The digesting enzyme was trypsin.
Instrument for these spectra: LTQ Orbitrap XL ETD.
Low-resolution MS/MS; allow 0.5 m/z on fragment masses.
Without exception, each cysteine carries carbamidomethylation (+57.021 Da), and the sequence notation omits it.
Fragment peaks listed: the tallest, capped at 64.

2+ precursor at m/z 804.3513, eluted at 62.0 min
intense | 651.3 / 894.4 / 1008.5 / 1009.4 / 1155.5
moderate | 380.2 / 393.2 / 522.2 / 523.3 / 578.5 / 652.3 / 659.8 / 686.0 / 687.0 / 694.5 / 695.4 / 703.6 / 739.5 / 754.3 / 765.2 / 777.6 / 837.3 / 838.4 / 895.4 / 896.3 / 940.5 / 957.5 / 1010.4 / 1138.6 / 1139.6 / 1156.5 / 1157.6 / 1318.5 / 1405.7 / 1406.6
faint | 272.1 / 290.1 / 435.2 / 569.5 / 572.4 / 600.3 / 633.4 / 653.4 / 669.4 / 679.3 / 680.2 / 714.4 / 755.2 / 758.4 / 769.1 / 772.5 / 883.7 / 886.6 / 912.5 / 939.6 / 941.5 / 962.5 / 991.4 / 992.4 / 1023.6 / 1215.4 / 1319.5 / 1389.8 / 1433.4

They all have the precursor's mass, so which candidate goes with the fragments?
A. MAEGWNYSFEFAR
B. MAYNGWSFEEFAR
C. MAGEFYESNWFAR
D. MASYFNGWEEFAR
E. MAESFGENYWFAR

(D)
Totals of matched b and y ions: 8 for A, 8 for B, 5 for C, 18 for D and 6 for E.

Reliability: confident, 99%
Peak annotations: 393.2 [y3] | 522.2 [y4] | 651.3 [y5] | 837.3 [y6] | 894.4 [y7] | 1008.5 [y8] | 1155.5 [y9] | 578.5 [y9^2] | 1318.5 [y10] | 659.8 [y10^2] | 1405.7 [y11] | 703.6 [y11^2] | 290.1 [b3] | 600.3 [b5] | 957.5 [b8] | 1215.4 [b10] | 633.4 [y5-H2O] | 991.4 [y8-NH3] | 1138.6 [y9-NH3] | 694.5 [y11-H2O^2] | 272.1 [b3-H2O] | 435.2 [b4-H2O] | 754.3 [b7-NH3] | 523.3 [y4+i] | 652.3 [y5+i] | 755.2 [b7-NH3+i] | 838.4 [y6+i] | 895.4 [y7+i] | 1009.4 [y8+i] | 1139.6 [y9-NH3+i] | 1156.5 [y9+i] | 1319.5 [y10+i] | 1406.6 [y11+i]